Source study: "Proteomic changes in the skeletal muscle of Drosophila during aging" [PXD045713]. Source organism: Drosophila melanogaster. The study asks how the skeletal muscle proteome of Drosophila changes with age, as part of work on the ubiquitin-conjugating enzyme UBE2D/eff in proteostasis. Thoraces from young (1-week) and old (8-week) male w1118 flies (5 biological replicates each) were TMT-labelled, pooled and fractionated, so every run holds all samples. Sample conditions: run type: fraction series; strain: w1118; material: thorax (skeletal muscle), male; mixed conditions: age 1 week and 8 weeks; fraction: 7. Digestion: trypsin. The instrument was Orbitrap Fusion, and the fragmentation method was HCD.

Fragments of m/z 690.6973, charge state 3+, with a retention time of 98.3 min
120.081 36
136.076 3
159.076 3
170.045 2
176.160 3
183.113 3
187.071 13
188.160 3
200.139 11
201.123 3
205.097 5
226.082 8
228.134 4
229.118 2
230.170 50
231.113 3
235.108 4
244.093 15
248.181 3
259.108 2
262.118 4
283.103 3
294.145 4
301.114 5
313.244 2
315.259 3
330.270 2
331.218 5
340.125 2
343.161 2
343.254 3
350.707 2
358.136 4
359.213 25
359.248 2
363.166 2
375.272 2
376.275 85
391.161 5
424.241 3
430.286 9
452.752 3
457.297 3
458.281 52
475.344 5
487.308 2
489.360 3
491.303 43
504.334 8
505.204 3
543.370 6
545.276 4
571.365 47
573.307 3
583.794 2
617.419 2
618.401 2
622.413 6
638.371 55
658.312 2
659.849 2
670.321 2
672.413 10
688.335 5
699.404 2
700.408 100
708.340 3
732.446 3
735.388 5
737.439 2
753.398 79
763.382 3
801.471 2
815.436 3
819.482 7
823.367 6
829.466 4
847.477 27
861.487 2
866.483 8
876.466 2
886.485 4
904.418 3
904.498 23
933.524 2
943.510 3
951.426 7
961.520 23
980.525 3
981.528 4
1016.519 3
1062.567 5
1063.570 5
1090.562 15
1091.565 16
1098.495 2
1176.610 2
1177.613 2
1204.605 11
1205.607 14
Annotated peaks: 120.081 imm F, 159.076 int(GE-CO), 187.071 int(GE), 200.139 int(NI-CO), 201.123 int(ID-CO), 205.097 int(FG), 226.082 int(EN-H2O), 228.134 int(NI), 229.118 int(ID), 230.170 tag ion, 244.093 int(EN), 262.118 int(FGG), 283.103 int(GEN-H2O), 301.114 int(GEN), 331.218 a1, 343.161 int(NID), 358.136 int(GGEN), 359.213 b1, 359.248 y1-NH3, 376.275 y1, 391.161 int(EFGG), 430.286 a2, 458.281 b2, 491.303 y2, 543.370 a3, 571.365 b3, 583.794 y8++, 638.371 y3, 672.413 a4, 700.408 b4, 735.388 y4-H2O, 753.398 y4, 819.482 a5, 829.466 b5-H2O, 847.477 b5, 866.483 y5, 886.485 b6-H2O, 904.498 b6, 933.524 a7, 943.510 b7-H2O, 961.520 b7, 980.525 y6, 981.528 y6 13C, 1062.567 a8, 1063.570 a8 13C, 1090.562 b8, 1091.565 y7-H2O, 1176.610 a9, 1177.613 a9 13C, 1204.605 b9, 1205.607 y9-H2O
Candidate: (tmt)-EVIEFGGENIDFDK(tmt) (very strong, 99%)
Modifications: a TMT 6/10/11-plex tag on the N-terminus and a TMT 6/10/11-plex tag on K14
Theoretical neutral mass: 2069.0723 Da
Precursor mass error: -1.1 ppm
Explained intensity: 85%
Bond coverage: 13 of 13
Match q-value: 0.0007
Protein: GEO08380p1 (RPA3, Q9VYW3)
Location: 79-92
Protein's organism: Drosophila melanogaster
Measured neutral mass: 2069.070 Da